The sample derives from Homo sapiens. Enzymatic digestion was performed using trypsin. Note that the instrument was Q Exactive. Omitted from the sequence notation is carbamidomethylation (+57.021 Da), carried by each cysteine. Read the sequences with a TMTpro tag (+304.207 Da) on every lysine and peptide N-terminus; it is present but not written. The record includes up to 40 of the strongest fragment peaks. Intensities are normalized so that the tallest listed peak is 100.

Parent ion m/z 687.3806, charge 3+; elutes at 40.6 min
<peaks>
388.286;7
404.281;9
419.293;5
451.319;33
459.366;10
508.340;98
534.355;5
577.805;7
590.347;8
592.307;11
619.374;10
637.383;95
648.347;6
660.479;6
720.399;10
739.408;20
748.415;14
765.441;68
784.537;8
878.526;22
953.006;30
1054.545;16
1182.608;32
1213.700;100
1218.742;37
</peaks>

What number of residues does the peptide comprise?
Residues: 12.

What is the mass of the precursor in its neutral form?
The calculation (m/z − 1.00728) × 3 returns 2059.120 Da.

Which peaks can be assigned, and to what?
y1 451.319
y2 508.340
y3 637.383
y4 765.441
y5 878.526
b6 1054.545
b7 1182.608
b8^2+ 648.347
y3-H2O 619.374
y4-NH3 748.415
b3-NH3 720.399

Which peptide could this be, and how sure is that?
REFTESQLQEGK
Estimated probability: 99%

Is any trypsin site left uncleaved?
The sequence shows 1: after R1.

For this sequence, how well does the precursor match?
Against the calculated m/z of 687.3804, the error is +0.2 ppm.

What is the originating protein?
Transgelin (TAGLN, Q01995), residues 161 to 172.